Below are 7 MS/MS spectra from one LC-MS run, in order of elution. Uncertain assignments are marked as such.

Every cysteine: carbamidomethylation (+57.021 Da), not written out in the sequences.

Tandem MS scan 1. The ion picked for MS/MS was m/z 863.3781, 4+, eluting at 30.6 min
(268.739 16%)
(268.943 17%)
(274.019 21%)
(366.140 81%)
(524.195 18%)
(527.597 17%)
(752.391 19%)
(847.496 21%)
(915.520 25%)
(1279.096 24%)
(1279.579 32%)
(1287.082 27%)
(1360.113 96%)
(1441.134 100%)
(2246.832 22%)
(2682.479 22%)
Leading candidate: unidentified

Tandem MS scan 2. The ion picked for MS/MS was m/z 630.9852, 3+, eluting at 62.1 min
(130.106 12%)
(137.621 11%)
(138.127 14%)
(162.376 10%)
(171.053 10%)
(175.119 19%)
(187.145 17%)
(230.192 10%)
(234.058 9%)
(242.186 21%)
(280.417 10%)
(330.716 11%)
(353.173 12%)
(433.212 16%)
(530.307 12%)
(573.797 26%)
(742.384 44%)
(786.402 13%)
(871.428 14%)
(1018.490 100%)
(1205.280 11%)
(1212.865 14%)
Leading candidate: unknown

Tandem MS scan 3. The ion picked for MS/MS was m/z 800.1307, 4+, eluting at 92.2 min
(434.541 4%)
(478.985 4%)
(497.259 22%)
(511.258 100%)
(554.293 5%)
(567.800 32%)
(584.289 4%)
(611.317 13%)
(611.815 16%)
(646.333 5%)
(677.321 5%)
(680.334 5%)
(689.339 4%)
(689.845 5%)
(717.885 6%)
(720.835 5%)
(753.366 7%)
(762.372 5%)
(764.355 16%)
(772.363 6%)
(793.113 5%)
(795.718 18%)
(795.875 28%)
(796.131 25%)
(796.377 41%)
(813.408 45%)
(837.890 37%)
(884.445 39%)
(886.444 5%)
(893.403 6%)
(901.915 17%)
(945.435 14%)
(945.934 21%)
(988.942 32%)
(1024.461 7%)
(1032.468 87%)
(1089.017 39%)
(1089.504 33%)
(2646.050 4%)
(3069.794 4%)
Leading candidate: RLLEGEDAHLSSSQFSSGSQSSRDVTSSSR
Confidence: very likely, 90%
Mods: none
Matched intensity: 85%
Backbone bonds with an ion: 11 of 29
Peak identities:
(434.541 4%) ?
(478.985 4%) ?
(497.259 22%) ?
(511.258 100%) b9(2+)
(554.293 5%) ?
(567.800 32%) b10(2+)
(584.289 4%) ?
(611.317 13%) b11(2+)
(611.815 16%) b11(2+) iso1
(646.333 5%) ?
(677.321 5%) y13(2+)
(680.334 5%) ?
(689.339 4%) b13-H2O(2+)
(689.845 5%) b13-NH3(2+)
(717.885 6%) ?
(720.835 5%) y14(2+)
(753.366 7%) b14-H2O(2+)
(762.372 5%) b14(2+)
(764.355 16%) y15(2+)
(772.363 6%) ?
(793.113 5%) ?
(795.718 18%) y23(3+)
(795.875 28%) prec-NH3(4+)
(796.131 25%) prec-NH3(4+) iso1
(796.377 41%) b7-NH3
(813.408 45%) b7
(837.890 37%) y16(2+)
(884.445 39%) b8
(886.444 5%) ?
(893.403 6%) y17-NH3(2+)
(901.915 17%) y17(2+)
(945.435 14%) y18(2+)
(945.934 21%) y18(2+) iso1
(988.942 32%) y19(2+)
(1024.461 7%) ?
(1032.468 87%) y20(2+)
(1089.017 39%) y21(2+)
(1089.504 33%) ?
(2646.050 4%) ?
(3069.794 4%) ?

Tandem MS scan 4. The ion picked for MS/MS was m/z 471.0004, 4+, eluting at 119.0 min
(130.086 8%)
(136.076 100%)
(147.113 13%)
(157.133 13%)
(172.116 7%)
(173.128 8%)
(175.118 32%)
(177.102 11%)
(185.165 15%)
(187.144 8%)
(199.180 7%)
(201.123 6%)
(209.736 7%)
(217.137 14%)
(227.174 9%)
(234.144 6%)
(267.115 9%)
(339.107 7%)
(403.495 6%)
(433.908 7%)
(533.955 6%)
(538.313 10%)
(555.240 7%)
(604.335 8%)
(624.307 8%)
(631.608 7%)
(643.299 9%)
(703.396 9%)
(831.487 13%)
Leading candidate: KDVDNAYMIKVELQSK
Confidence: very likely, 90%
Mods: none
Matched intensity: 49%
Backbone bonds with an ion: 7 of 15
Peak identities:
(130.086 8%) y1-NH3
(136.076 100%) imm. Y
(147.113 13%) y1
(157.133 13%) ?
(172.116 7%) ?
(173.128 8%) ?
(175.118 32%) ?
(177.102 11%) ?
(185.165 15%) ?
(187.144 8%) ?
(199.180 7%) ?
(201.123 6%) ?
(209.736 7%) ?
(217.137 14%) ?
(227.174 9%) ?
(234.144 6%) y2
(267.115 9%) ?
(339.107 7%) ?
(403.495 6%) ?
(433.908 7%) ?
(533.955 6%) ?
(538.313 10%) y9(2+)
(555.240 7%) b5-NH3
(604.335 8%) y5
(624.307 8%) ?
(631.608 7%) ?
(643.299 9%) b6
(703.396 9%) y6
(831.487 13%) y7

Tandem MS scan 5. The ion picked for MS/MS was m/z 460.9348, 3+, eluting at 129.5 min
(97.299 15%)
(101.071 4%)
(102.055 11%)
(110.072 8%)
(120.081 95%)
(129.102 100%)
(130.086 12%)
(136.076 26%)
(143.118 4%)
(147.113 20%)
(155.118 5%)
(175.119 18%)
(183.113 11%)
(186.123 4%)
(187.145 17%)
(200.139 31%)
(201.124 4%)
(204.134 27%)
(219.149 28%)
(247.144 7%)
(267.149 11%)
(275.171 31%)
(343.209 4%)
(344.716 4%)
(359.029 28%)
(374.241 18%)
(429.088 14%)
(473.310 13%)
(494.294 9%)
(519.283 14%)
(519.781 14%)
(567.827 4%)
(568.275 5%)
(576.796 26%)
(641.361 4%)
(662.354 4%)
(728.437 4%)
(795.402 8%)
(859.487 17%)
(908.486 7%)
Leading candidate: VFFKGSELVVAGK
Confidence: near certain, 99%
Mods: none
Matched intensity: 60%
Backbone bonds with an ion: 10 of 12
Peak identities:
(97.299 15%) ?
(101.071 4%) ?
(102.055 11%) imm. E
(110.072 8%) ?
(120.081 95%) imm. F
(129.102 100%) y1-H2O
(130.086 12%) y1-NH3
(136.076 26%) ?
(143.118 4%) ?
(147.113 20%) y1
(155.118 5%) ?
(175.119 18%) ?
(183.113 11%) ?
(186.123 4%) y2-H2O
(187.145 17%) ?
(200.139 31%) ?
(201.124 4%) ?
(204.134 27%) y2
(219.149 28%) a2
(247.144 7%) b2
(267.149 11%) ?
(275.171 31%) y3
(343.209 4%) ?
(344.716 4%) ?
(359.029 28%) ?
(374.241 18%) y4
(429.088 14%) ?
(473.310 13%) y5
(494.294 9%) y10(2+)
(519.283 14%) ?
(519.781 14%) ?
(567.827 4%) y11(2+)
(568.275 5%) ?
(576.796 26%) ?
(641.361 4%) y12(2+)
(662.354 4%) ?
(728.437 4%) ?
(795.402 8%) b7
(859.487 17%) y9
(908.486 7%) b8

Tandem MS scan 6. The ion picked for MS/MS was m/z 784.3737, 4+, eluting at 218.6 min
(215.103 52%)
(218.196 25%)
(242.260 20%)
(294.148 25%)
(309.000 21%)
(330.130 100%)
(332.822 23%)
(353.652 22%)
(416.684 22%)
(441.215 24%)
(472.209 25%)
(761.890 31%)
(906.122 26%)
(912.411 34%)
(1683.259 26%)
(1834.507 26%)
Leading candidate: DVDAAYMNKVELEAKVDALM[Oxidation]DEINFM[Oxidation]K
Confidence: long shot, 35%
Alternative assignments: DVDAAYM[Oxidation]NKVELEAKVDALMDEINFM[Oxidation]K (long shot, 25%)
Peak identities (top candidate):
(215.103 52%) b2
(218.196 25%) ?
(242.260 20%) ?
(294.148 25%) y2
(309.000 21%) ?
(330.130 100%) b3
(332.822 23%) ?
(353.652 22%) ?
(416.684 22%) ?
(441.215 24%) y3
(472.209 25%) b5
(761.890 31%) ?
(906.122 26%) ?
(912.411 34%) y7
(1683.259 26%) ?
(1834.507 26%) ?

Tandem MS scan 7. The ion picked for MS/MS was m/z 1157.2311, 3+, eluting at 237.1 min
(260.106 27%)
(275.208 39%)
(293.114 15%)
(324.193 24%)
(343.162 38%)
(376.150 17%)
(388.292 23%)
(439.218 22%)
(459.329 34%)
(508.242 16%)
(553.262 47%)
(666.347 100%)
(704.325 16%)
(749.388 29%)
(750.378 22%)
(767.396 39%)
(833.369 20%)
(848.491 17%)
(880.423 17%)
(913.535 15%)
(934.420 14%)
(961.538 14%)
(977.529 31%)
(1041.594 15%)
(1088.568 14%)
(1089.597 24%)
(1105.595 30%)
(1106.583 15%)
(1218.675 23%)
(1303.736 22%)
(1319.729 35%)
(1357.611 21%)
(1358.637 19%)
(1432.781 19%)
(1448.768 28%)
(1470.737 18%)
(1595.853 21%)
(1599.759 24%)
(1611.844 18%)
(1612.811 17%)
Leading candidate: [Gln->pyro-Glu]-QVLDNLTMEKSDLEMQYETLQEELM[Oxidation]ALKK
Confidence: near certain, 99%
Mods: cyclisation to pyroglutamate on the N-terminus and oxidation on M25
Matched intensity: 70%
Backbone bonds with an ion: 16 of 28
Peak identities:
(260.106 27%) internal MQ
(275.208 39%) y2
(293.114 15%) internal YE
(324.193 24%) b3
(343.162 38%) internal LDN
(376.150 17%) ?
(388.292 23%) y3
(439.218 22%) b4
(459.329 34%) y4
(508.242 16%) ?
(553.262 47%) b5
(666.347 100%) b6
(704.325 16%) ?
(749.388 29%) b7-H2O
(750.378 22%) ?
(767.396 39%) b7
(833.369 20%) ?
(848.491 17%) y7
(880.423 17%) b8-H2O
(913.535 15%) y8-CH4SO
(934.420 14%) ?
(961.538 14%) ?
(977.529 31%) y8
(1041.594 15%) y9-CH4SO
(1088.568 14%) y9-NH3
(1089.597 24%) ?
(1105.595 30%) y9
(1106.583 15%) ?
(1218.675 23%) y10
(1303.736 22%) ?
(1319.729 35%) y11
(1357.611 21%) ?
(1358.637 19%) ?
(1432.781 19%) ?
(1448.768 28%) y12
(1470.737 18%) ?
(1595.853 21%) ?
(1599.759 24%) b14
(1611.844 18%) y13
(1612.811 17%) ?

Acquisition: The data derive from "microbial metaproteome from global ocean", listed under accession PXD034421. Origin (species): Escherichia coli. Seawater filtered to >0.8, 0.2-0.8 and <0.2 µm fractions; urea/thiourea lysis, bead-beating, FASP trypsin digestion, C18 desalting; 90 min nanoLC gradient, Q Exactive, DDA. Conditions of this sample: material: seawater plankton. Peptides were generated by digestion with trypsin. Note that the instrument was Q Exactive.